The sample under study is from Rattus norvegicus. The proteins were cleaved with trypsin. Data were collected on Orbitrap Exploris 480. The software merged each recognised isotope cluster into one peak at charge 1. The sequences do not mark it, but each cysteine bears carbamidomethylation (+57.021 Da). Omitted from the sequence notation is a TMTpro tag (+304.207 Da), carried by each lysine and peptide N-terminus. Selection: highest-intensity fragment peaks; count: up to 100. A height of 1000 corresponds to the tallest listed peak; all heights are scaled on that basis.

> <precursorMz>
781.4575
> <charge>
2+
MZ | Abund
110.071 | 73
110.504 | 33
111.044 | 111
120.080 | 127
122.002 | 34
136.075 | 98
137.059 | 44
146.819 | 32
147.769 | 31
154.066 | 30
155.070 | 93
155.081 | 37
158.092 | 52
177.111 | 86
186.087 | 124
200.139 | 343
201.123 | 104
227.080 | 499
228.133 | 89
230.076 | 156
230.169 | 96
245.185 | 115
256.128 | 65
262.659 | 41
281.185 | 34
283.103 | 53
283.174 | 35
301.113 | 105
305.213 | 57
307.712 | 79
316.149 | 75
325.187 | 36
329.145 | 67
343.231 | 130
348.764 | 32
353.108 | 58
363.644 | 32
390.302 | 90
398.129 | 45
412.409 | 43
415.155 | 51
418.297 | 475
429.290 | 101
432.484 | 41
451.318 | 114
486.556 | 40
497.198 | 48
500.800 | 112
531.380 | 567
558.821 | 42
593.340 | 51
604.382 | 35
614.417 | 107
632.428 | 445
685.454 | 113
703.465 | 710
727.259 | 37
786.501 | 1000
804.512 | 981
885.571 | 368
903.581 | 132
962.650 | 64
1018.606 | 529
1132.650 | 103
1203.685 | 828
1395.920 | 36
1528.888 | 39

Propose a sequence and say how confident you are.
ILTATVDNANIL (prob. 99%)

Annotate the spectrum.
[(786.501, "b5-18"), (804.512, "b5"), (1203.685, "b9"), (703.465, "b4"), (531.380, "b2"), (1018.606, "b7"), (418.297, "b1"), (632.428, "b3"), (885.571, "b6-18"), (200.139, "internal NI-28"), (230.076, "internal DN"), (903.581, "b6"), (186.087, "internal NA"), (245.185, "y2"), (685.454, "b4-18"), (614.417, "b3-18"), (301.113, "internal DNA"), (201.123, "internal TV"), (1132.650, "b8"), (390.302, "a1"), (228.133, "internal NI"), (316.149, "internal TVD"), (329.145, "internal VDN"), (305.213, "whole tag"), (158.092, "internal NA-28"), (415.155, "internal DNAN")]

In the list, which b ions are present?
b1, b2, b3, b4, b5, b6, b7, b8 and b9.

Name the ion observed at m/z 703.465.
What appears at m/z 703.465 is b4, namely the first 4 residues (ILTA), charge 1+.

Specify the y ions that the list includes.
y2.